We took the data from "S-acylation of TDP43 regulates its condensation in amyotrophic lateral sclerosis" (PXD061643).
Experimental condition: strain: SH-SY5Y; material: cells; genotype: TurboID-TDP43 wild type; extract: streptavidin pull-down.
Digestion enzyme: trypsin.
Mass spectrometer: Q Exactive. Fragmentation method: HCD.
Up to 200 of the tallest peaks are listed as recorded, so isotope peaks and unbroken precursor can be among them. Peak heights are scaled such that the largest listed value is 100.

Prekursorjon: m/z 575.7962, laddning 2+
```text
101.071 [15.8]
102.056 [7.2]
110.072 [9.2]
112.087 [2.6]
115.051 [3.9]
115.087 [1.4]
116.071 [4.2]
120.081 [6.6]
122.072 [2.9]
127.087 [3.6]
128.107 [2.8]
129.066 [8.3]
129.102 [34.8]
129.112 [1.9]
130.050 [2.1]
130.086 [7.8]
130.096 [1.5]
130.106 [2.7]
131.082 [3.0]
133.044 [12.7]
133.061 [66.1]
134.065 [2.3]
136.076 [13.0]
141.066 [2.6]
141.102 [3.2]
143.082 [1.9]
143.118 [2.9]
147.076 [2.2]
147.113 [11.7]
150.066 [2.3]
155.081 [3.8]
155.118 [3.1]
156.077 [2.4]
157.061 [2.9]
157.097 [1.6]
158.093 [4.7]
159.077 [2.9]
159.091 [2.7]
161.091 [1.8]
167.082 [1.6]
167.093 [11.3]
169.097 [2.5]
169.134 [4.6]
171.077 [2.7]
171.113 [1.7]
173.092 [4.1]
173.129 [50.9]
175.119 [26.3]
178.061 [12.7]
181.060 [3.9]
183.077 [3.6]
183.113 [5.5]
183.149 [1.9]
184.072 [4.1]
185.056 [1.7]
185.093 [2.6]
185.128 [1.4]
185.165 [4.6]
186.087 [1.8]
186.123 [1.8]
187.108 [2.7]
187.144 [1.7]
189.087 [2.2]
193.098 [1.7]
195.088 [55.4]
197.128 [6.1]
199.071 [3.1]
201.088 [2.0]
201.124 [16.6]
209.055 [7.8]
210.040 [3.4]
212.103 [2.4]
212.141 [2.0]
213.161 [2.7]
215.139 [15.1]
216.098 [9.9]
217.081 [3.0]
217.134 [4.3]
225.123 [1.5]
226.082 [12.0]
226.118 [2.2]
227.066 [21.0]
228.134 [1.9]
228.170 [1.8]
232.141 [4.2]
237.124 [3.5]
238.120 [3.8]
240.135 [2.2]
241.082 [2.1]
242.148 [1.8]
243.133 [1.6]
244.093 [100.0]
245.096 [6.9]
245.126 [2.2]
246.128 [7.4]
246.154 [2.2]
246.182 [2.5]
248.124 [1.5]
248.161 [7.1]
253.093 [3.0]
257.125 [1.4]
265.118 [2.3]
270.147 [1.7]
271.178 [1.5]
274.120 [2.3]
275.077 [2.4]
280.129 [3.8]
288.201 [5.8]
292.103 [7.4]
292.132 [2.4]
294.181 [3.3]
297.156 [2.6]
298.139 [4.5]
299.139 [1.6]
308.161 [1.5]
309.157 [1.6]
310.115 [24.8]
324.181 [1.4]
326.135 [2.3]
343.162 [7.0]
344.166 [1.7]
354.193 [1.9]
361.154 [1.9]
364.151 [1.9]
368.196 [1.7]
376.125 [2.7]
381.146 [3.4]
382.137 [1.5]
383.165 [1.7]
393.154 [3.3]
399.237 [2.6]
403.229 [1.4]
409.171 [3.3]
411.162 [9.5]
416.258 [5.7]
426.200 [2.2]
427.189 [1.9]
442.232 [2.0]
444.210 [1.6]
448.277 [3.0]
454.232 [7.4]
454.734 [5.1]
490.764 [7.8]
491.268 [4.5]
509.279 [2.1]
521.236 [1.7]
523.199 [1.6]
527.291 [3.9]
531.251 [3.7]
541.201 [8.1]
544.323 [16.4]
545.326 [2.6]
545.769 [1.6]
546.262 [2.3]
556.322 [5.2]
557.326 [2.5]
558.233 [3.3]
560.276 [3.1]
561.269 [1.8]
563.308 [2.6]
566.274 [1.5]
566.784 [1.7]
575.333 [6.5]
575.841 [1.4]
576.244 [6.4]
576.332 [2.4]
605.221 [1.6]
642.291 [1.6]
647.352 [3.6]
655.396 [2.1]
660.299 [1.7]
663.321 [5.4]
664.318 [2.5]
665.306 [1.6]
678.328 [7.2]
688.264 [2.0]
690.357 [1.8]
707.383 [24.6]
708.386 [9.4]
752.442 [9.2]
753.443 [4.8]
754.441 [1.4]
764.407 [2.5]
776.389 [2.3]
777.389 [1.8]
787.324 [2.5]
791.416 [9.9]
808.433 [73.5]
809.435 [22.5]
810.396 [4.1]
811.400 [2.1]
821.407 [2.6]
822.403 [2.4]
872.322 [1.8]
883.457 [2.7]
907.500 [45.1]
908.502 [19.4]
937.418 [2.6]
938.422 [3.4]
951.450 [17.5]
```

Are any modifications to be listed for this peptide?
Nope.

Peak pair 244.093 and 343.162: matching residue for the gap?
Gap 99.069: valine (V), residue mass 99.068.

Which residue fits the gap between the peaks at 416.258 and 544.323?
The match is glutamine (Q): gap 128.065, residue mass 128.059.

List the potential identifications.
DQVTYQQLR
Confidence: 99%

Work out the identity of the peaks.
101.071 [immonium Q]; 112.087 [immonium R-NH3]; 129.112 [immonium R]; 136.076 [immonium Y]; 158.093 [y1-NH3]; 175.119 [y1]; 216.098 [a2]; 226.082 [b2-H2O]; 227.066 [b2-NH3]; 244.093 [b2]; 245.096 [b2 13C]; 271.178 [y2-NH3]; 288.201 [y2]; 326.135 [b3-NH3]; 343.162 [b3]; 344.166 [b3 13C]; 354.193 [y5++]; 399.237 [y3-NH3]; 416.258 [y3]; 426.200 [b4-H2O]; 444.210 [b4]; 509.279 [y8-H2O++]; 521.236 [internal TYQQ]; 527.291 [y4-NH3]; 544.323 [y4]; 545.326 [y4 13C]; 690.357 [y5-NH3]; 707.383 [y5]; 708.386 [y5 13C]; 808.433 [y6]; 809.435 [y6 13C]; 907.500 [y7]; 908.502 [y7 13C]

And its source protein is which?
Epiplakin (EPPK1, P58107), residues 1410 to 1418.

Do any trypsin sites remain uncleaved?
No missed cleavages.

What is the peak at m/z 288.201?
m/z 288.201 is labelled y2, which refers to the last 2 residues (LR), charge 1+.

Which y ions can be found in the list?
y1, y2, y3, y4, y5, y6 and y7.